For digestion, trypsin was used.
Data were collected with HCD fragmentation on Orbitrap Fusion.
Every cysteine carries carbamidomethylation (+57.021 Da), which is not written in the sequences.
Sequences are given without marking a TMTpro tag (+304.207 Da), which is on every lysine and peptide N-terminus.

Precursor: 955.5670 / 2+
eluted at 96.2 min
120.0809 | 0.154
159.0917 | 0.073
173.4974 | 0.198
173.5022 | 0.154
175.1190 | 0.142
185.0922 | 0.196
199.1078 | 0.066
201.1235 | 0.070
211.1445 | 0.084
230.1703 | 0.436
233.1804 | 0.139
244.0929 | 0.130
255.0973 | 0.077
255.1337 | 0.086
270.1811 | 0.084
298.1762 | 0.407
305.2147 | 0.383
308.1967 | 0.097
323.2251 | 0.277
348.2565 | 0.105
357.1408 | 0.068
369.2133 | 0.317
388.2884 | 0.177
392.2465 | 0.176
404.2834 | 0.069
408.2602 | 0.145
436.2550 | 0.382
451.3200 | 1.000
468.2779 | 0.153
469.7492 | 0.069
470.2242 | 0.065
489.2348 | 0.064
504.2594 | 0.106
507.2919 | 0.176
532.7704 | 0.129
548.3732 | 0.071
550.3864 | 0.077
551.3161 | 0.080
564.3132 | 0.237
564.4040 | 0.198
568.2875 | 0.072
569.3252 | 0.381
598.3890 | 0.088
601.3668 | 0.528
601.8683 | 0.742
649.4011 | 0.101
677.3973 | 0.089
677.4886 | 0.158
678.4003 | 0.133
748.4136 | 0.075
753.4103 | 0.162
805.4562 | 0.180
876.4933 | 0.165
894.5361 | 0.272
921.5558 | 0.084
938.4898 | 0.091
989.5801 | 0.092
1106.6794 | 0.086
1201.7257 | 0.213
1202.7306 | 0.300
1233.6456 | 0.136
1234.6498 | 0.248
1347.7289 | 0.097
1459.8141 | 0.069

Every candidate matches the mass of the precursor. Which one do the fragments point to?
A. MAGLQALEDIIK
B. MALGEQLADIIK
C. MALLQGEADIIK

Option A.

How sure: confident, 99%
Fragment matches: 451.32 = y1 | 305.21 = cleaved tag | 436.26 = b1 | 564.31 = b3 | 564.40 = y2 | 805.46 = b5 | 507.29 = b2 | 876.49 = b6 | 677.49 = y3 | 408.26 = a1 | 1233.65 = b9 | 649.40 = a4 | 989.58 = b7 | 677.40 = b4 | 921.56 = y5 | 1459.81 = b11